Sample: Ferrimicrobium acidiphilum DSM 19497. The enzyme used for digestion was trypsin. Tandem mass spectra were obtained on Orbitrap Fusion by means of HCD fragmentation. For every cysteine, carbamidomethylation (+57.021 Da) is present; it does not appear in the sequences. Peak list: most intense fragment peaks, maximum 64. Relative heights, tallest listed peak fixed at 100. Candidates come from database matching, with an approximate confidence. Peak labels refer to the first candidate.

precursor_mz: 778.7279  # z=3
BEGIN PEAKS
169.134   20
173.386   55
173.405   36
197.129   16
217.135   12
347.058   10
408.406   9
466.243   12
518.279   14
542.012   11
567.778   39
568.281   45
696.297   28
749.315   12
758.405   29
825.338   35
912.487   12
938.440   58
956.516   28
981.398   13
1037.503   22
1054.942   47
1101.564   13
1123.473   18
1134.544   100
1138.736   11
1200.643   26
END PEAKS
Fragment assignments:
466.24,y4
696.30,y6 +DD
825.34,y7 +E
1037.50,y9 +VI
1134.54,y10 +P
567.78,y10++
197.13,b2 +VP
956.52,b9
1200.64,b11 +PF
169.13,a2
568.28,y10++ iso1
Candidate sequences:
1. VPVELLGM[Oxidation]TPFPVIEDDGAYR [probable]
Chemical formula: C106H164N24O33S; Calculated mass: 2333.1613 Da; Intensity explained: 51%; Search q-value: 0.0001; Protein: maltose alpha-D-glucosyltransferase (treS, A0A0D8FYM6); Organism: Ferrimicrobium acidiphilum; Measured neutral mass: 2333.162 Da; Order not shown by the fragments: V1-P2, V3-T9, P10-F11, V13-I14, G18-R21